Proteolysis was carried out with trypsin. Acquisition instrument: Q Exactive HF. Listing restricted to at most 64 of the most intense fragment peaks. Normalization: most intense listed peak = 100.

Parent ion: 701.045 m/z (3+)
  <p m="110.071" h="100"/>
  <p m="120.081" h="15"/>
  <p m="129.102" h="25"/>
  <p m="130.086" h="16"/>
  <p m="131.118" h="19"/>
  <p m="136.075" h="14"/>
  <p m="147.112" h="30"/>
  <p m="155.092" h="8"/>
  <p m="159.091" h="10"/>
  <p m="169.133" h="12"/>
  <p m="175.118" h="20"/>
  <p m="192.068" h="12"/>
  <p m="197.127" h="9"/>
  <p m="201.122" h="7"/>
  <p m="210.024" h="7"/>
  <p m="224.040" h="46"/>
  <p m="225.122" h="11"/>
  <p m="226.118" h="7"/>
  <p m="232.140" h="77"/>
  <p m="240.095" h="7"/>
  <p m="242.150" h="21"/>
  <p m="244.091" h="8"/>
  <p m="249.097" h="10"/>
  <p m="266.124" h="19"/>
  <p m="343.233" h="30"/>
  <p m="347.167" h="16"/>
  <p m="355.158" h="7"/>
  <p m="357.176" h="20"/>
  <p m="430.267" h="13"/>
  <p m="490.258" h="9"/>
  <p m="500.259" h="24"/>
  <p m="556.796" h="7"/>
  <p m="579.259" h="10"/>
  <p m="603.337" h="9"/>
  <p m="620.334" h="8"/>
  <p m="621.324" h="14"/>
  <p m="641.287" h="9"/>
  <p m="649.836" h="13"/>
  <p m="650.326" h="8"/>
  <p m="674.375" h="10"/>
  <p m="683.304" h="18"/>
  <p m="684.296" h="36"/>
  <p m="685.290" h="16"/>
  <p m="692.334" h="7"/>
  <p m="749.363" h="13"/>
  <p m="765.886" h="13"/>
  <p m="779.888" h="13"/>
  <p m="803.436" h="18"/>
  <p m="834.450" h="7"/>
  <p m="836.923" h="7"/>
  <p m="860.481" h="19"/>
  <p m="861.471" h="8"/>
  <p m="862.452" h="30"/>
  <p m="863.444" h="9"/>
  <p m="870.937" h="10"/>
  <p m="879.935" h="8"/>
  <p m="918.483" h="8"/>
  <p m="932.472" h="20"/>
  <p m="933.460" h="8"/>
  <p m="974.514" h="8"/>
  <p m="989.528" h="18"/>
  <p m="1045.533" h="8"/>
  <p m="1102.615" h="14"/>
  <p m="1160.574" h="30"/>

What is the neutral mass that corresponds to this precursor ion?
2100.113 Da, which is the difference m/z − 1.00728 multiplied by 3.

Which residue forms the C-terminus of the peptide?
K, lysine.

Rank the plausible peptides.
HQNQALGLHLEGPYLSPVK
Confidence in the match: 99%

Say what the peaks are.
110.071 immonium H, 129.102 y1-H2O, 130.086 y1-NH3, 136.075 immonium Y, 147.112 y1, 169.133 int. PV-CO, 197.127 int. PV, 201.122 int. LS, 242.150 int. ALG, 249.097 b2-NH3, 266.124 b2, 343.233 y3, 430.267 y4, 500.259 b9++, 556.796 b10++, 579.259 b5, 620.334 y11++, 621.324 b11++, 649.836 b12++, 692.334 b6, 749.363 b7, 779.888 b14++, 834.450 a8, 860.481 y8, 861.471 y16++, 862.452 b8, 870.937 b16-H2O++, 879.935 b16++, 989.528 y9, 1102.615 y10

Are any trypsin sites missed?
None were missed.

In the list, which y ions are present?
y1, y3, y4, y8, y9, y10, y11 and y16.

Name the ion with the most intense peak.
What appears at m/z 110.071 is immonium H, namely the immonium ion of histidine.

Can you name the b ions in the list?
b2, b5, b6, b7, b8, b9, b10, b11, b12, b14 and b16.